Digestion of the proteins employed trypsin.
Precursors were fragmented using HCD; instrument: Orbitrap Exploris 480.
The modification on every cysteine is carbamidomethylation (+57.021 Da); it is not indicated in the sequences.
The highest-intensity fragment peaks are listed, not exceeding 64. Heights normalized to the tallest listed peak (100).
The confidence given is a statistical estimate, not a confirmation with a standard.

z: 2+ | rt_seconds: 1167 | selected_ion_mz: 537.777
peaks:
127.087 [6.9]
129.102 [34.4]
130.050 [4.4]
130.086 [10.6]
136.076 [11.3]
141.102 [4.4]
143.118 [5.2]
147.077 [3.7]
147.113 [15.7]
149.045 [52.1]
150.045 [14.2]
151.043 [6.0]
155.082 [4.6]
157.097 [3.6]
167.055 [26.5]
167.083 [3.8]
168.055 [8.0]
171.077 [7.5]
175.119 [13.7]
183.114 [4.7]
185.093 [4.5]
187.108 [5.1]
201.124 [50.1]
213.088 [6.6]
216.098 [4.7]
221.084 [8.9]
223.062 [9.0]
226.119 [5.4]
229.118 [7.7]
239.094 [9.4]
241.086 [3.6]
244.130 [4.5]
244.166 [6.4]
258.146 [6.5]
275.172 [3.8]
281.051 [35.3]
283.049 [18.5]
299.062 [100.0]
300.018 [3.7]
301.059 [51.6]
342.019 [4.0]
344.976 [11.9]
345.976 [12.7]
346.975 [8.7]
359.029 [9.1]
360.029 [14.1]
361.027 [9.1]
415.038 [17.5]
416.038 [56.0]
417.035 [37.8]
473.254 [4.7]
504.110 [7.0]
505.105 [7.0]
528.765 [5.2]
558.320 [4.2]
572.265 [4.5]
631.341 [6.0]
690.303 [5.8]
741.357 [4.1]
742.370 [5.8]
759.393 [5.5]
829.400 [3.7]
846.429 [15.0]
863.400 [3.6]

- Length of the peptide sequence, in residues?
  Its length is 9 residues.

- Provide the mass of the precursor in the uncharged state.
  Multiplying (m/z − 1.00728) by 2 gives a neutral mass of 1073.539 Da.

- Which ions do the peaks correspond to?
  147.113 is y1, 275.172 is y2, 631.341 is y5, 759.393 is y6, 846.429 is y7, 229.118 is b2, 129.102 is y1-H2O, 130.086 is y1-NH3, 258.146 is y2-NH3, 742.370 is y6-NH3, 829.400 is y7-NH3, 201.124 is a2, 528.765 is prec-H2O++

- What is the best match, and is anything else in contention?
  DLSQEQVQK
P(correct): 99%

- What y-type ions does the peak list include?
  y1, y2, y5, y6 and y7.

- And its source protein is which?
  Beta subunit of fatty acid synthetase (FAS1_2, A0ABP0B1J6, Sporothrix eucalyptigena), residues 355 to 363 (shared; other genes: 2).